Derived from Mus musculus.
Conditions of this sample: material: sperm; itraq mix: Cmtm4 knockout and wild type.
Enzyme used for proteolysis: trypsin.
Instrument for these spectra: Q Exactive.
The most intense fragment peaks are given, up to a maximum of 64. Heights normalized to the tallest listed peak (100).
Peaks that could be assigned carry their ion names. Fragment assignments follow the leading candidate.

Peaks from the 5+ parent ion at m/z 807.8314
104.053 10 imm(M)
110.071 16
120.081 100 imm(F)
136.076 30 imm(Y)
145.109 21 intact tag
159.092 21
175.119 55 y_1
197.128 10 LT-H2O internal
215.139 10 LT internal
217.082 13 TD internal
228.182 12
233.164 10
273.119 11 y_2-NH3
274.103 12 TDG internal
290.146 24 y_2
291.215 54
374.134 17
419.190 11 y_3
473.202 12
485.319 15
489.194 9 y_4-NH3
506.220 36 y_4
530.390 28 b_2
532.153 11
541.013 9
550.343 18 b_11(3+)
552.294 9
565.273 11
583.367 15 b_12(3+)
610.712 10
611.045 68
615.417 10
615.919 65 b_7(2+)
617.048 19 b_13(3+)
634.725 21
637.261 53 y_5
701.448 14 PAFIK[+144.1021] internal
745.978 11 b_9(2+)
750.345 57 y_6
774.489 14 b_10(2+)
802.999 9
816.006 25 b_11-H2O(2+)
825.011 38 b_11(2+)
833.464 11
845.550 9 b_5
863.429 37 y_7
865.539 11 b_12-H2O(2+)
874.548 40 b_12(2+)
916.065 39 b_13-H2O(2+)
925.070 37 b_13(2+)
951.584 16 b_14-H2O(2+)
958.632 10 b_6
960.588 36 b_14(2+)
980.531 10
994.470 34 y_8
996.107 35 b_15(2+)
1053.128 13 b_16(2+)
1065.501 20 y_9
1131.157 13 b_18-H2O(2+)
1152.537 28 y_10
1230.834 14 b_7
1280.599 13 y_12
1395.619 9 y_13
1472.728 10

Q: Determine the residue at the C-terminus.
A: Arginine, R.

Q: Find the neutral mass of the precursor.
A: 4034.121 Da [(m/z − 1.00728) × 5].

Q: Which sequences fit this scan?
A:
- [+144.1021]-LK[+144.1021]PAFIK[+144.1021]PYGTVTAANSSFLTDGASAMLIMSEDR (99%)

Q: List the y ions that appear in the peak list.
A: y1, y2, y3, y4, y5, y6, y7, y8, y9, y10, y12 and y13.